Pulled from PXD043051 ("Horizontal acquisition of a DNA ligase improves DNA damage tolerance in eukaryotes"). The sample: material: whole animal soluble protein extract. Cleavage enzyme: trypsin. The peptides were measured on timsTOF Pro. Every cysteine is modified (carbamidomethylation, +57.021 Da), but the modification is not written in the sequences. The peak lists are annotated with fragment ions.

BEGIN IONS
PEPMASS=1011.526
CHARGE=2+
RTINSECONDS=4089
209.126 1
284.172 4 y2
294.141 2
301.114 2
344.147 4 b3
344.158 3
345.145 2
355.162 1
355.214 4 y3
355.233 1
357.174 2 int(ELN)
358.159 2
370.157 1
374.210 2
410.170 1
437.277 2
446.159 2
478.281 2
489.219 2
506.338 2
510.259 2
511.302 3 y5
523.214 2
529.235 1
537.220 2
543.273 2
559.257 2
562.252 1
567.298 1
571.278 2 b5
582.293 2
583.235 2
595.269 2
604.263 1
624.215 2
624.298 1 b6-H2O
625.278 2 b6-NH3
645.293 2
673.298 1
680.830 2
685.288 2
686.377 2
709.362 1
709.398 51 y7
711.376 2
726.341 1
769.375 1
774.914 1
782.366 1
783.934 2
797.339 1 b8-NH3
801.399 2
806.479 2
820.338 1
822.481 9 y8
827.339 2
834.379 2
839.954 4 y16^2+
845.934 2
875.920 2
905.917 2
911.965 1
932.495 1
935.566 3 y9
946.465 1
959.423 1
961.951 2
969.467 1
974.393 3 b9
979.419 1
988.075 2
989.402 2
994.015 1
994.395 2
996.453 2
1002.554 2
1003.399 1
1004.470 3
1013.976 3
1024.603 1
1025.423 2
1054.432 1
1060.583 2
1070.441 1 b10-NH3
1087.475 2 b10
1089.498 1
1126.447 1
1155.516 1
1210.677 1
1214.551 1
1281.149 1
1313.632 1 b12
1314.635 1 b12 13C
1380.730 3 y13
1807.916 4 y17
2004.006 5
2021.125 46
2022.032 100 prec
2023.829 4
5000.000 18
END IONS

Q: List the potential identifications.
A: DVELNAGDCILIPTGVAHK
Match confidence: 0.99
Other candidates: none found

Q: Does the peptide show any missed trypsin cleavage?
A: No site was missed.

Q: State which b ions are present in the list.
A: b3, b5, b9, b10 and b12.

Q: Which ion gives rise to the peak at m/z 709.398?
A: m/z 709.398 is assigned as y7, that is, the last 7 residues (PTGVAHK), charge 1+.

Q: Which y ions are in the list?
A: y2, y3, y5, y7, y8, y9, y13, y16 and y17.